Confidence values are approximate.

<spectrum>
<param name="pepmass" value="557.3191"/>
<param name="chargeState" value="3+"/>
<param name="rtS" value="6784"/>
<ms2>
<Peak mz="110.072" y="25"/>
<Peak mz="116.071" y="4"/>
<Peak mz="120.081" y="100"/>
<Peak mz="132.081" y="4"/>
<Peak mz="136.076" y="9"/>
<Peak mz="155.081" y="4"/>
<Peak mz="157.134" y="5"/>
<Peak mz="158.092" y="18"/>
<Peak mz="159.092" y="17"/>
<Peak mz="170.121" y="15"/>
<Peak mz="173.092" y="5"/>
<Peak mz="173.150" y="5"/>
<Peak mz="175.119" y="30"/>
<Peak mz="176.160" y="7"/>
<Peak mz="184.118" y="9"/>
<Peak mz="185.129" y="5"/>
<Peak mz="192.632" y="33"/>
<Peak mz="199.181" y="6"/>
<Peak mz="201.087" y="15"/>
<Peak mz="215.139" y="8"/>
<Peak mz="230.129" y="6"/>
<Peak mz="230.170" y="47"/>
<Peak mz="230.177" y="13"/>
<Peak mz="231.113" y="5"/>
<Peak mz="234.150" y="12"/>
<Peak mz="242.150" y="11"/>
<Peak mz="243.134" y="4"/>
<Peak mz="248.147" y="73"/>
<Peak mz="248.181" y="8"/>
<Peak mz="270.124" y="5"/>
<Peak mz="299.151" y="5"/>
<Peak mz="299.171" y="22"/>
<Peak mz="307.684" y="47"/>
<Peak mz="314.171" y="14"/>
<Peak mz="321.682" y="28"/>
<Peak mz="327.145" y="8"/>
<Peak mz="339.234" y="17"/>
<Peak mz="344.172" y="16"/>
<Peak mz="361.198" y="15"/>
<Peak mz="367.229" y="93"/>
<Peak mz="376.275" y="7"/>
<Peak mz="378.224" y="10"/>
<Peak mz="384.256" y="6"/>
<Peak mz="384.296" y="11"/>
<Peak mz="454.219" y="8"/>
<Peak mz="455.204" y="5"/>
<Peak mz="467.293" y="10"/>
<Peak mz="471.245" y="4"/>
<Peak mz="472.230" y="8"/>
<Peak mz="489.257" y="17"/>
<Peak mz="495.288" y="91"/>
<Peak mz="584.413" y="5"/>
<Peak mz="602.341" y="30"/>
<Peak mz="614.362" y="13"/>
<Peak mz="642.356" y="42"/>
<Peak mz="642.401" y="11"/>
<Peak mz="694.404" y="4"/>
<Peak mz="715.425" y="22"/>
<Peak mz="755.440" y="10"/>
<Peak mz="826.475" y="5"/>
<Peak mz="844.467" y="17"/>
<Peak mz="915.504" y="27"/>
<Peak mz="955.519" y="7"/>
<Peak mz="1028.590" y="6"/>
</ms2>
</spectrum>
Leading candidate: (+229.16)-HQFLAEILQWR
Conf.: 0.99
Modified residues: a TMT 6/10/11-plex tag on the N-terminus | Elemental formula: C76[13C]4H121N20[15N]O18 | Monoisotopic mass: 1668.9303 Da | Explained intensity: 76% | Bond coverage: 10 of 10 | From protein: Disco-interacting protein 2 homolog B (DIP2B, Q9P265) | Stretches of unproven order: none
Annotation: 110.072: Imm-H; 120.081: Imm-F; 157.134: int. LA-CO; 158.092: y1-NH3; 159.092: Imm-W; 173.092: int. AE-CO; 175.119: y1; 184.118: b1++; 185.129: int. LA; 201.087: int. AE; 215.139: int. EI-CO; 230.170: tag ion; 242.150: int. LQ; 243.134: int. EI; 248.147: b2++; 314.171: int. LAE; 321.682: b3++; 339.234: a1; 344.172: y2-NH3; 361.198: y2; 367.229: b1; 378.224: b4++; 467.293: a2; 471.245: y3-H2O; 472.230: y3-NH3; 489.257: y3; 495.288: b2; 602.341: y4; 614.362: a3; 642.356: b3; 715.425: y5; 755.440: b4; 826.475: b5; 844.467: y6; 915.504: y7; 955.519: b6; 1028.590: y8

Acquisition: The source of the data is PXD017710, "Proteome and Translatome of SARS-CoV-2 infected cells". Sampled organism(s): Homo sapiens. Recorded for this sample: run type: fraction series; material: cells; fraction: 8. Digestion of the proteins employed trypsin. Spectra from Q Exactive HF, fragmentation method HCD.